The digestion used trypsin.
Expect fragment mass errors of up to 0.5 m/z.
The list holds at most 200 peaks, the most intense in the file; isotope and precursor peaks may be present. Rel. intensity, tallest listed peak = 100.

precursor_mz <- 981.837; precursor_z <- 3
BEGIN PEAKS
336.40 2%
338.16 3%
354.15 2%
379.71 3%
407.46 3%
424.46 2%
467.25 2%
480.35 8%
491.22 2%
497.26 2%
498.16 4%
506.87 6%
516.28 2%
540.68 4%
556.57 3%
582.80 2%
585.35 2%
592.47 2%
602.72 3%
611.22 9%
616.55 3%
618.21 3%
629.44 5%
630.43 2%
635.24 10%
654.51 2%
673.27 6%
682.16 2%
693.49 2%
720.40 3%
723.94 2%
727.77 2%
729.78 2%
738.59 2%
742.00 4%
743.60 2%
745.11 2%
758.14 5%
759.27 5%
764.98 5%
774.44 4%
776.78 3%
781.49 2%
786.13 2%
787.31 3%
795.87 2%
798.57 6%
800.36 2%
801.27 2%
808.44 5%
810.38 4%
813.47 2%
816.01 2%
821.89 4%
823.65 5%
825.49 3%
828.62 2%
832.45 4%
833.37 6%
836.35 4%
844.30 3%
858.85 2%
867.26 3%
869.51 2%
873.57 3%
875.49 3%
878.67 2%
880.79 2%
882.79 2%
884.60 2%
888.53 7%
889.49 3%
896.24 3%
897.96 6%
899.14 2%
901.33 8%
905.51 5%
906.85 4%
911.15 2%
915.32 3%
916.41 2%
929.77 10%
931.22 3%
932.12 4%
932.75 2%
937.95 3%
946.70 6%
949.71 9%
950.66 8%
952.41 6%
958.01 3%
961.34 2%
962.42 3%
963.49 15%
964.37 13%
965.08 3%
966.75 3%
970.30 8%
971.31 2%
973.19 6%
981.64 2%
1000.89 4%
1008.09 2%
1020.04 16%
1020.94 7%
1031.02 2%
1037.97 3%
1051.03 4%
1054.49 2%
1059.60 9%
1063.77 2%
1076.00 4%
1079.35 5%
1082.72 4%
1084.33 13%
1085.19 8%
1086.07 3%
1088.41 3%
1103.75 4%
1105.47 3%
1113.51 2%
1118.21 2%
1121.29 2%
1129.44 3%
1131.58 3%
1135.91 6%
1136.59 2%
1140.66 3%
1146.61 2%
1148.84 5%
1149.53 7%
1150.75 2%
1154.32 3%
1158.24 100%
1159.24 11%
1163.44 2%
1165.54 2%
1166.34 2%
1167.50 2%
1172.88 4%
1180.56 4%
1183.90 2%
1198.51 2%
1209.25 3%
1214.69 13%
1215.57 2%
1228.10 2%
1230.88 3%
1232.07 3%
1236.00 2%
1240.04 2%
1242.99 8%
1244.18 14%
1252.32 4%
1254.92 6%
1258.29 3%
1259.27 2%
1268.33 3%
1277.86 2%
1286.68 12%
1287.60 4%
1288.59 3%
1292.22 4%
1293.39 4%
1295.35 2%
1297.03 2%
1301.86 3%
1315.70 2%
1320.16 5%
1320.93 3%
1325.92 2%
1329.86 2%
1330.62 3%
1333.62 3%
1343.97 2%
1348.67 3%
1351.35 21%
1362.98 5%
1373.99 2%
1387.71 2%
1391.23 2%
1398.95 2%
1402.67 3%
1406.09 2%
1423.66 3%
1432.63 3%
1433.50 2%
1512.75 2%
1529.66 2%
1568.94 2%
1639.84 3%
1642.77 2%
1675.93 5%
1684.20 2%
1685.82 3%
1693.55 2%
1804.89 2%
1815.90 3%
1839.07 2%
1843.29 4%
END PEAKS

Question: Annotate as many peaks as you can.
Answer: 808.44 = y6 | 1105.47 = y9 +PSI | 635.24 = y10++ +Y | 963.49 = y16++ | 1020.04 = y17++ +I | 1084.33 = y18++ +E | 1158.24 = y19++ +F | 1214.69 = y20++ +I | 1286.68 = y22++ +SG | 1351.35 = y23++ +E | 901.33 = y23+++ | 629.44 = b6 | 905.51 = b8 +FE | 1149.53 = b10 +IM | 1348.67 = b12 +QA | 1675.93 = b15 +ITL | 1839.07 = b16 +Y | 611.22 = b6-H2O | 1059.60 = b19-H2O++ | 1242.99 = y21++ or b22-H2O++ | 630.43 = b6 iso1

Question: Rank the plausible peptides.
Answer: EIESGIFEIMQAITLYPSITEHFFK
Chance of being right: 99%
Could also be: none